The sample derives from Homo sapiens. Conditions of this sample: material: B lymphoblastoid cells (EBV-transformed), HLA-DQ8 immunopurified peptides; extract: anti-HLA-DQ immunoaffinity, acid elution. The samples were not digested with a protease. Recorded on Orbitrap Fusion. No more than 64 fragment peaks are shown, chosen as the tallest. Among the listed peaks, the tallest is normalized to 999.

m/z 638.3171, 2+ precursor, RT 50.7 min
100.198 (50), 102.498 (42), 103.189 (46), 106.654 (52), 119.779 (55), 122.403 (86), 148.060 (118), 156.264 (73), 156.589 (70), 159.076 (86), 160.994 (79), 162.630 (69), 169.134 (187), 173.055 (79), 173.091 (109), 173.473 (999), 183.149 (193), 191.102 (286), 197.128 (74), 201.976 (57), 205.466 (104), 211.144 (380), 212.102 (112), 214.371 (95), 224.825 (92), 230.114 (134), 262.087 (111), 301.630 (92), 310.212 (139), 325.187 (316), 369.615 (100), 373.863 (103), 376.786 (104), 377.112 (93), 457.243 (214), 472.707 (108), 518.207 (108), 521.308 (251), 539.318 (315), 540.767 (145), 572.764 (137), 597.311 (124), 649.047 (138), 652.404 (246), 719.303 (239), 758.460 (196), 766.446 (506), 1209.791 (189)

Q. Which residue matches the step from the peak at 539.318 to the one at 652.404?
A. Measured gap 113.086 versus residue mass 113.084: a match to leucine or isoleucine (L/I).

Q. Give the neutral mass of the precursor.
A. It is 1274.620 Da, since (m/z − 1.00728) × 2 gives that value.

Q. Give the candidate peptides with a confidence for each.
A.
1) LPVGATINM[+15.9949]DGTA, 0.99

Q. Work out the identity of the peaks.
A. 173.091 y2-H2O; 183.149 a2; 191.102 y2; 211.144 b2; 230.114 y3-H2O; 310.212 b3; 325.187 PVGA internal; 377.112 NM[+15.9949]D internal; 521.308 b6-H2O; 539.318 b6; 652.404 b7; 719.303 y7-H2O; 766.446 b8

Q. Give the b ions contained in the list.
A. b2, b3, b6, b7 and b8.

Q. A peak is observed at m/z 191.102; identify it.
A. m/z 191.102: y2, the last 2 residues (TA), charge 1+.

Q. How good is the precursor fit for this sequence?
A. Referenced to the computed m/z of 638.3161, the error is +1.6 ppm.

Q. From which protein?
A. Excitatory amino acid transporter 3 (SLC1A1, P43005), residues 359 to 371; the same sequence is also encoded elsewhere (other genes: 3).